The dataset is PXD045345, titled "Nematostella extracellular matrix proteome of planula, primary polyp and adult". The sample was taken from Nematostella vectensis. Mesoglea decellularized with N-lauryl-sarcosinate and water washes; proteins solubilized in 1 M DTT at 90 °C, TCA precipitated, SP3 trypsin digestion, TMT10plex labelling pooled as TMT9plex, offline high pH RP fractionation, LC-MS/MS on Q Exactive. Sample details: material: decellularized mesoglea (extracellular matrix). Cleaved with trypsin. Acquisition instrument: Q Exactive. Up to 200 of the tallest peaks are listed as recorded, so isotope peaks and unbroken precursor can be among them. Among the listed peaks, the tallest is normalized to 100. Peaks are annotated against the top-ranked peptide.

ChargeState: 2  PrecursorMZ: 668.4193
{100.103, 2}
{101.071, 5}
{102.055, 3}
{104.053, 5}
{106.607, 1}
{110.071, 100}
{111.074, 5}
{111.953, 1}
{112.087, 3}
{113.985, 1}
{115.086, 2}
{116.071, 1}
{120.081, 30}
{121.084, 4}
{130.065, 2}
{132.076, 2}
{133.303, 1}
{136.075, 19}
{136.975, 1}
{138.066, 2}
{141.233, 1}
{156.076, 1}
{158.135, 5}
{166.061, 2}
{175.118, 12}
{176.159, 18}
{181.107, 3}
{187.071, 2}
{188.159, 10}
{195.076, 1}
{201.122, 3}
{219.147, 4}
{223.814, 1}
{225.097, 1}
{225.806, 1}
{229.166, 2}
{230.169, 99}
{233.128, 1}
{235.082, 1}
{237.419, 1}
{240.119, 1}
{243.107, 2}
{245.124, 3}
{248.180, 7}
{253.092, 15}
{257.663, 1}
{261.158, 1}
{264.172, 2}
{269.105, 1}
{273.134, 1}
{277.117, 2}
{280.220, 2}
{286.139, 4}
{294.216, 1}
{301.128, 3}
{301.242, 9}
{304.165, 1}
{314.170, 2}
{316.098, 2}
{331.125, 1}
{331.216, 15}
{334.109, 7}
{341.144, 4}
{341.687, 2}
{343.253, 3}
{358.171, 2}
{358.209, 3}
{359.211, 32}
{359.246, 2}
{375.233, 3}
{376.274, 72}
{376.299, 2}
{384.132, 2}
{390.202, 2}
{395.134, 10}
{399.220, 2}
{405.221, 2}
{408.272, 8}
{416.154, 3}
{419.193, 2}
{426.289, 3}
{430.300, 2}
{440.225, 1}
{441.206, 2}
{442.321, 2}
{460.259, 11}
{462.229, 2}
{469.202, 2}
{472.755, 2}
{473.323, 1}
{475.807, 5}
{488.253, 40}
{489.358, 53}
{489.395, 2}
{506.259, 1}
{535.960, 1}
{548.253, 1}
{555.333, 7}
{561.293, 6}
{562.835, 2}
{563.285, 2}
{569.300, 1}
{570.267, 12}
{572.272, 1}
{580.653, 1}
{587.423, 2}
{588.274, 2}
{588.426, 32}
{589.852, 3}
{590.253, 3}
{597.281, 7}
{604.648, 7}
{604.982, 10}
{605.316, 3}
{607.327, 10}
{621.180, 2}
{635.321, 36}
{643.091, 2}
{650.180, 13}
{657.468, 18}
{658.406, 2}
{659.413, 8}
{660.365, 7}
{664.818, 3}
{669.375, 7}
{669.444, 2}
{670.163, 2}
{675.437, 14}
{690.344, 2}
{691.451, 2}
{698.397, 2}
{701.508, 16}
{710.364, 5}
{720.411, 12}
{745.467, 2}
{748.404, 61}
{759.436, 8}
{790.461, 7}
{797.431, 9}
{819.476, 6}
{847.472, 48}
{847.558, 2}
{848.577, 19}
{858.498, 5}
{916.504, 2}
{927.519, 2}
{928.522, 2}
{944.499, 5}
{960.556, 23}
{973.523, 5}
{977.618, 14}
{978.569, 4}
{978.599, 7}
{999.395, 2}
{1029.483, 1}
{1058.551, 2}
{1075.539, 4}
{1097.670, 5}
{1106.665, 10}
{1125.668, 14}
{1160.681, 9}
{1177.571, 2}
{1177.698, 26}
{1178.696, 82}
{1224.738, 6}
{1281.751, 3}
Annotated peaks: 376.274 [y1+ +K(+229.16)], 489.358 [y2+ +L], 588.426 [y3+ +V], 701.508 [y4+ +L], 848.577 [y5+ +F], 977.618 [y6+ +E], 359.211 [b1+ +(+229.16)-E], 488.253 [b2+ +E], 635.321 [b3+ +F], 748.404 [b4+ +L], 847.472 [b5+ +V], 960.556 [b6+ +L], 359.246 [y1-NH3+], 331.216 [a1+], 460.259 [a2+], 607.327 [a3+], 720.411 [a4+], 819.476 [a5+], 659.413 [p-H2O++], 261.158 [internal-FL], 277.117 [internal-EF], 390.202 [internal-EFL], 102.055 [immonium E], 120.081 [immonium F], 230.169 [cleaved tag], 121.084 [immonium F isotope]
Sequence: (+229.16)-EEFLVLK(+229.16)
Match confidence: confident
Other contenders: n/a
PTMs: a TMT 6/10/11-plex tag on the N-terminus and a TMT 6/10/11-plex tag on K7; Precursor error: +1.9 ppm; Share of listed intensity explained: 47%; Backbone bonds with an ion: 6 of 6; Organism: Nematostella vectensis; Order not fixed by the main ion series: none